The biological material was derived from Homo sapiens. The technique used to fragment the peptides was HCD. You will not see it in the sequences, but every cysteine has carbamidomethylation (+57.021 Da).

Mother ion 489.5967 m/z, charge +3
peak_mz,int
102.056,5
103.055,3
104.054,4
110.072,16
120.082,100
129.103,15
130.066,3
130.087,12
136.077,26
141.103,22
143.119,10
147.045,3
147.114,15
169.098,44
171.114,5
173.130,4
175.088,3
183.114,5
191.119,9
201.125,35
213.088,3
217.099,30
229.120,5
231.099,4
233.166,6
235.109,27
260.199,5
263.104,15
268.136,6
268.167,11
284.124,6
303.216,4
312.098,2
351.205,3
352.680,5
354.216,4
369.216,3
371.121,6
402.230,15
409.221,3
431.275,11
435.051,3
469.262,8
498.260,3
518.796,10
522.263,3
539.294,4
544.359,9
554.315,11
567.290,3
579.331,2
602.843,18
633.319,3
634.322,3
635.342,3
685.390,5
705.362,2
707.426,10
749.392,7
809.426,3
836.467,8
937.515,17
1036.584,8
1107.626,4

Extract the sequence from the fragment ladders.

For the precursor at m/z 489.5967 in charge state 3+, the neutral mass is 1465.768 Da.

The y series is read from the C-terminus and starts from water plus a proton (19.018):
y1 147.114: +128.096 = K
y2 303.216: +156.102 = R
y3 431.275: +128.059 = Q
y4 544.359: +113.084 = L/I
y5 707.426: +163.067 = Y
y6 836.467: +129.041 = E
y7 937.515: +101.048 = T
y8 1036.584: +99.069 = V
y9 1107.626: +71.042 = A
From: last y ion; to: whole peptide (MH+); difference: 359.15 = residues not identified by this step

These singly charged ions give only part of the sequence: [gap 359.15]AVTEYLQRK. Each L may be isoleucine.

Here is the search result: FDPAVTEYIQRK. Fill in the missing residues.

FDP weighs 359.148, for the gap of 359.15.
Whole peptide: calculated 1465.757 Da, measured 1465.768.

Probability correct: 99%
Annotated peaks: {"E immonium": 102.056, "F immonium": 120.082, "y1-18": 129.103, "y1-17": 130.087, "Y immonium": 136.077, "int PA-28": 141.103, "int AV-28": 143.119, "y1": 147.114, "int PA": 169.098, "int AV": 171.114, "int VT-28": 173.130, "int VT-18": 183.114, "int VT": 201.125, "int DP": 213.088, "int TE": 231.099, "a2": 235.109, "b2": 263.104, "int PAV": 268.167, "int DPA": 284.124, "y2": 303.216, "y5^2": 354.216, "int PAVT": 369.216, "y10^3": 402.230, "y3": 431.275, "y7^2": 469.262, "int PAVTE": 498.260, "y8^2": 518.796, "y4": 544.359, "y9^2": 554.315, "y10^2": 602.843, "y5": 707.426, "y6": 836.467, "y7": 937.515, "y8": 1036.584, "y9": 1107.626}